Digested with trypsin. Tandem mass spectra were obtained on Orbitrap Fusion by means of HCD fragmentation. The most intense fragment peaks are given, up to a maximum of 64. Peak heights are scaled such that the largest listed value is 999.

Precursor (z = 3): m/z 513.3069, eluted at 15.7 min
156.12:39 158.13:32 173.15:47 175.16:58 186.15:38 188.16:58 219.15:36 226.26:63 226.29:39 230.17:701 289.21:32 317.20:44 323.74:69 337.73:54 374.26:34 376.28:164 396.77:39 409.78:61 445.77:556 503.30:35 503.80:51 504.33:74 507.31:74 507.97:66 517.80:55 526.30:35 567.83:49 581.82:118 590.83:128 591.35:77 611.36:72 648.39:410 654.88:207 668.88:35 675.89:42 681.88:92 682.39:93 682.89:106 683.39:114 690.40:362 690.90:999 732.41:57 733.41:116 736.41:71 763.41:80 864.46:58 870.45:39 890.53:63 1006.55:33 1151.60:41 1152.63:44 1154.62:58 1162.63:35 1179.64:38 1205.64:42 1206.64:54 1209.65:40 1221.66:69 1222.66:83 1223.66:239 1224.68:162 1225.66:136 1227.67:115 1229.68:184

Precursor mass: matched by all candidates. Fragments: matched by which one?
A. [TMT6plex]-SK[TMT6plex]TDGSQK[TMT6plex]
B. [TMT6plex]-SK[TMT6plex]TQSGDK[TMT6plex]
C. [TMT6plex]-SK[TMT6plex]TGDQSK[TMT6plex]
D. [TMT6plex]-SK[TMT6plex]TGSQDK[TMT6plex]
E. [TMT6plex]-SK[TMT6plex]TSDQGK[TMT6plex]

[TMT6plex]-SK[TMT6plex]TDGSQK[TMT6plex], listed as A. Matched b and y ions per candidate: 11 for A, 8 for B, 8 for C, 8 for D and 8 for E.

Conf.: 99%
Ions assigned:
y1 376.28
y4 648.39
y5 763.41
y6 864.46
y7^2 611.36
b1 317.20
b2^2 337.73
b4 890.53
b4^2 445.77
b6^2 517.80
b7^2 581.82
a1 289.21
precursor-18^3 507.31
cleaved tag 230.17